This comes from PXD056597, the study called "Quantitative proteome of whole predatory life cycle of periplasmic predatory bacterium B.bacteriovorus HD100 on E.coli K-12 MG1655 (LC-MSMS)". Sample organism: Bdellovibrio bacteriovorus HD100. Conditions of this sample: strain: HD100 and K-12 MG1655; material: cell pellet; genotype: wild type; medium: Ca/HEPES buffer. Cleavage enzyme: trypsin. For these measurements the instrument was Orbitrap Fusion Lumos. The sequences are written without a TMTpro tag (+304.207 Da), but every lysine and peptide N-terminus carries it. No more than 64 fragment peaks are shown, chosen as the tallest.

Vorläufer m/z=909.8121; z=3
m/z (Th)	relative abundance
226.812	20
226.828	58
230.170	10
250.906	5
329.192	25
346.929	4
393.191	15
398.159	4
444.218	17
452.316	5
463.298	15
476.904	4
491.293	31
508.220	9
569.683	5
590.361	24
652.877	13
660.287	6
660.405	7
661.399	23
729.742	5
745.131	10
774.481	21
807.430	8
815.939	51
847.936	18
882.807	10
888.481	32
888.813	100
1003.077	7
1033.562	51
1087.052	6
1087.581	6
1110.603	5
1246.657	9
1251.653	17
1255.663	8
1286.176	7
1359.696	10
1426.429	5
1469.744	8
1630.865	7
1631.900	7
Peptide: WVALSGDPNDIKVTDDAM[Oxidation]R (prob. 0.99)
Modifications: oxidation on M18
Calculated monoisotopic mass: 2726.4195 Da
Cleavages seen: 9 of 18
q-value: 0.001
Protein: Urocanate hydratase (hutU, Q6MJM2)
Protein positions: 360-378
Measured neutral mass: 2726.414 Da
Order not fixed by the main ion series: S5-D7, P8-D10, K12-D15, A17-R19
Identified fragments: 1033.562 [b7] | 815.939 [y12-CH4SO 2+] | 888.481 [parent-CH4SO 3+] | 491.293 [b1] | 329.192 [y3-CH4SO] | 590.361 [b2] | 661.399 [b3] | 774.481 [b4] | 847.936 [y12 2+] | 444.218 [y4-CH4SO] | 393.191 [y3] | 463.298 [a1] | 1359.696 [b10] | 508.220 [y4] | 1255.663 [y8] | 1630.865 [y12-CH4SO] | 1110.603 [b15 2+]